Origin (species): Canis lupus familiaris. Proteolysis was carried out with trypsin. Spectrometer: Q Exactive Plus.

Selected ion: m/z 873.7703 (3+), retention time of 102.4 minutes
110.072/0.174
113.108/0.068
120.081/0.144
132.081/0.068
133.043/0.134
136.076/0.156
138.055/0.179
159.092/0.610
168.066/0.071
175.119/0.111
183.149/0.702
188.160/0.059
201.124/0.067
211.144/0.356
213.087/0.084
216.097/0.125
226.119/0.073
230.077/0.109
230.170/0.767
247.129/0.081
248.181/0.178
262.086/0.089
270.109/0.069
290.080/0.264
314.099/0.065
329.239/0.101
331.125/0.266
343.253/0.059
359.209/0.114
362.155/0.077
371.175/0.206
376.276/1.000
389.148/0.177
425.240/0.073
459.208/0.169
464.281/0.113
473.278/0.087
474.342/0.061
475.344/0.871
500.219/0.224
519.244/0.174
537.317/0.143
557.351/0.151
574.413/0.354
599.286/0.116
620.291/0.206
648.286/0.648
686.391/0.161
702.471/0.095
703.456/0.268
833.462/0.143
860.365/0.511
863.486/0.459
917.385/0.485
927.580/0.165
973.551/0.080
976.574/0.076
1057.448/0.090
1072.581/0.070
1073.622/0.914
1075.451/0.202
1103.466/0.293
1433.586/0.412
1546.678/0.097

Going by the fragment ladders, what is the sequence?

Precursor: m/z 873.7703; charge: 3+; neutral mass: 2618.289 Da.

The y series goes from the C-terminus, and its starting value is water plus a proton (19.018):
y1 376.276: +357.258 = K(+229.16)
y2 475.344: +99.068 = V
y3 574.413: +99.069 = V
y4 703.456: +129.043 = E
y5 863.486: +160.030 = C(+57.02)
y6 976.574: +113.088 = L/I
y7 1073.622: +97.048 = P
Subtracting the last y ion from MH+: 1545.67 = an unassigned stretch

Beginning at a proton (1.007), read the b ions from the N-terminus:
b1 359.209: +358.202 = E with the terminal +229.16
b2 519.244: +160.035 = C(+57.02)
b3 648.286: +129.042 = E
b5 860.365: +212.079 = a gap consistent with D + P
b6 917.385: +57.020 = G
b7 1103.466: +186.081 = W
b ion 1433.586: +330.120 = an unassigned stretch
b ion 1546.678: +113.092 = L/I

Result: [+229.1629]-EC[+57.0215]E<212.079>GW<330.120>LPLC[+57.0215]EVVK[+229.1629], incomplete where a mass is shown. L = Leu or Ile.

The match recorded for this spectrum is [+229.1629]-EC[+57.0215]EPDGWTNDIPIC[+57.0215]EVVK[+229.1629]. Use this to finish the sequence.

PD weighs 212.080, for the gap of 212.079.
TND weighs 330.118, for the gap of 330.120.
Calculated mass 2618.276 Da; observed 2618.289 Da.

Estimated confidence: confident, 99%
Explained peaks: 133.043: C(cam) immonium, 159.092: W immonium, 183.149: internal IP-28, 211.144: internal IP, 213.087: internal PD, 216.097: internal TN, 230.077: internal ND, 230.170: tag ion, 262.086: internal C[+57.0215]E-28, 270.109: internal PDG, 290.080: internal C[+57.0215]E, 331.125: internal TND, 359.209: b(1), 371.175: internal PIC[+57.0215], 376.276: y(1), 389.148: internal C[+57.0215]EV, 475.344: y(2), 500.219: internal PIC[+57.0215]E, 519.244: b(2), 537.317: y(7)^2, 574.413: y(3), 599.286: internal PIC[+57.0215]EV, 620.291: a(3), 648.286: b(3), 703.456: y(4), 860.365: b(5), 863.486: y(5), 917.385: b(6), 976.574: y(6), 1073.622: y(7), 1103.466: b(7), 1433.586: b(10), 1546.678: b(11)